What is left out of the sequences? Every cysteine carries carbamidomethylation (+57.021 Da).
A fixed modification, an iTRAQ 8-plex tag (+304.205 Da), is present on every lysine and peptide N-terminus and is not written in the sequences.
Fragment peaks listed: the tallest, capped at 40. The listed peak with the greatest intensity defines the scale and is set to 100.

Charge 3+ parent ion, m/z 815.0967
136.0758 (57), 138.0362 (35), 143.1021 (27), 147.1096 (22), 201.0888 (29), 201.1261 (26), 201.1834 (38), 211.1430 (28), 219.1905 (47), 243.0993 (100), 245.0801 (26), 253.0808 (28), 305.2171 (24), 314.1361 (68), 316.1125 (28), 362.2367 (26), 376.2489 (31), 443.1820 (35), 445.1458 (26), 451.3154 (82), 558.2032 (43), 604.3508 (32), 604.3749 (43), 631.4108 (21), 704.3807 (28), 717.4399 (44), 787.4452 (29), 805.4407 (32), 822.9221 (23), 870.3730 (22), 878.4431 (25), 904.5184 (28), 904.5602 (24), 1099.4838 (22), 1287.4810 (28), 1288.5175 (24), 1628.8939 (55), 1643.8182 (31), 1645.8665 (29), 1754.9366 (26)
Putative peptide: AVGRCMCLNKFWHR
How sure: 25%
Alternatives: NIVFDEDEIPSGVDASK, 20%
Another sequence also explains some of the peaks.
Precursor neutral mass: 2442.268 Da
Matched peaks, taking the likeliest candidate:
ion	m/z
b1	376.2489
y10²⁺	878.4431

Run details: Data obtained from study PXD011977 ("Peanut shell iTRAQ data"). Species of origin: Arachis hypogaea. Conditions of this sample: run type: fraction series; material: shell; extract: high-pH reversed-phase peptide fraction; itraq channels: mixed treatment conditions. Digested with trypsin. Analysis was carried out on TripleTOF 5600.